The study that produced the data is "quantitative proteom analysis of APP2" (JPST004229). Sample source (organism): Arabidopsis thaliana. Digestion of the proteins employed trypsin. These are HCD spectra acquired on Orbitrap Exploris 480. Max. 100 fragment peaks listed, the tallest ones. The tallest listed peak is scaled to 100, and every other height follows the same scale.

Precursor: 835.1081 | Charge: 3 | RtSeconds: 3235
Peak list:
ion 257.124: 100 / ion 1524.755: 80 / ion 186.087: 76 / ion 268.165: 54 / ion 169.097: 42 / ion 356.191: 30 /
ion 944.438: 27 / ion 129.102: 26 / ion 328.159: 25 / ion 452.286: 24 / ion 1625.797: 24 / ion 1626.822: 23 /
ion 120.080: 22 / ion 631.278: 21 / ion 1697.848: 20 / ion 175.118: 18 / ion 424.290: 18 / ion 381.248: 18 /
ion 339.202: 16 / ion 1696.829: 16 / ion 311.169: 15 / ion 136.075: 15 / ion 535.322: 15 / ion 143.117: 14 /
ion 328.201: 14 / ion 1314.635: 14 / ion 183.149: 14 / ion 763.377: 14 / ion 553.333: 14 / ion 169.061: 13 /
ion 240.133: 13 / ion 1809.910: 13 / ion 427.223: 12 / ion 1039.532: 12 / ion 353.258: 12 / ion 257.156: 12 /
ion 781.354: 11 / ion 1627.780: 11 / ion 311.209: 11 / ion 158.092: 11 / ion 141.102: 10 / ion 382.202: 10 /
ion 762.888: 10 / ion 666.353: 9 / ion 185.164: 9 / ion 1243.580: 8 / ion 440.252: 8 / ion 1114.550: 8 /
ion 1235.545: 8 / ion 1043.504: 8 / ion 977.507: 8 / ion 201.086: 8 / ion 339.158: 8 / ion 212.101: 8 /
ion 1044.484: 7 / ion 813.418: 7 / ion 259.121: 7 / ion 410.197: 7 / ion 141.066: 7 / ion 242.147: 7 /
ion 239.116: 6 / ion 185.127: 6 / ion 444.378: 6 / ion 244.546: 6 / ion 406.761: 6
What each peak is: 257.124 [b3+], 1524.755 [y13+], 186.087 [b2+], 268.165 [internal VAP], 169.097 [internal AP], 356.191 [b4+], 944.438 [y7+], 129.102 [y1-H2O+], 452.286 [internal PAVIA], 1625.797 [y14+], 120.080 [immonium F], 381.248 [internal PAVI], 339.202 [internal AVAP], 1696.829 [y15+], 136.075 [immonium Y], 1314.635 [y11+], 763.377 [y6-H2O+], 553.333 [internal PAVIAT], 169.061 [b2-NH3+], 240.133 [internal APA], 1809.910 [y16+], 427.223 [b5+], 158.092 [a2+], 141.102 [internal AP-CO], 762.888 [y13++], 666.353 [y5+], 1243.580 [y10+], 1114.550 [y9+], 1043.504 [y8+], 201.086 [internal AE], 813.418 [y14++], 410.197 [b5-NH3+], 239.116 [b3-H2O+], 185.127 [internal IA]
Leading candidate: ANAVAPAVIATPLAEAVYDDEFKK
Conf.: 0.99
Mods: none | Chemical formula: C114H179N27O36 | Monoisotopic mass: 2502.3006 Da | Precursor error: +0.7 ppm | Intensity explained: 67% | Bonds covered: 14 of 23 | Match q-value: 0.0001 | Stretches of unproven order: A1-N2, P6-V8, P12-L13, Y18-D19, D20-K24